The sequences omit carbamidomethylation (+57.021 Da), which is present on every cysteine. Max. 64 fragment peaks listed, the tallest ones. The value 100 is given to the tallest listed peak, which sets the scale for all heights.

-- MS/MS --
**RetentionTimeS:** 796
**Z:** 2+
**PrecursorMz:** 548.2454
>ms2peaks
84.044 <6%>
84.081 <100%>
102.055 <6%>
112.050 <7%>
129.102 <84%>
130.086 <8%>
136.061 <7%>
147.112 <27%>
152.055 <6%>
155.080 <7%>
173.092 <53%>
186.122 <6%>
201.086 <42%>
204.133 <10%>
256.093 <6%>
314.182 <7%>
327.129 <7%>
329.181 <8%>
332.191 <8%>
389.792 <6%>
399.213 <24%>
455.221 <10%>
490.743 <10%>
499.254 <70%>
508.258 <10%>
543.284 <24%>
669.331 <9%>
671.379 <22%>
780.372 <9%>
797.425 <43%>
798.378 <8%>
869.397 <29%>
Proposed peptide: KAEGS[Phospho]PNQGK (0.99)
Elemental formula: C41H71N14O19P
Monoisotopic mass: 1094.4758 Da
Error: +0.5 ppm
Matched intensity: 56%
Cleavages seen: 5 of 9
Protein's organism: Macaca mulatta
Peak identities:
| m/z | ion |
|---|---|
| 84.044 | imm. E-H2O |
| 84.081 | imm. K-NH3 |
| 102.055 | imm. E |
| 129.102 | y(1)-H2O+ |
| 130.086 | y(1)-NH3+ |
| 147.112 | y(1)+ |
| 186.122 | y(2)-H2O+ |
| 204.133 | y(2)+ |
| 314.182 | y(3)-H2O+ |
| 329.181 | b(3)+ |
| 332.191 | y(3)+ |
| 455.221 | b(5)-H3PO4+ |
| 499.254 | parent-H3PO4++ |
| 543.284 | y(5)+ |
| 669.331 | y(7)-H3PO4+ |

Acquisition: The study's record names Macaca mulatta and Rattus norvegicus. Experimental condition: material: dorsolateral prefrontal cortex; time: 28.6 years of age; age group: aged; extract: heat-stable fraction, TiO2 phosphopeptide enrichment. The protease used was trypsin. Instrument used: Q Exactive.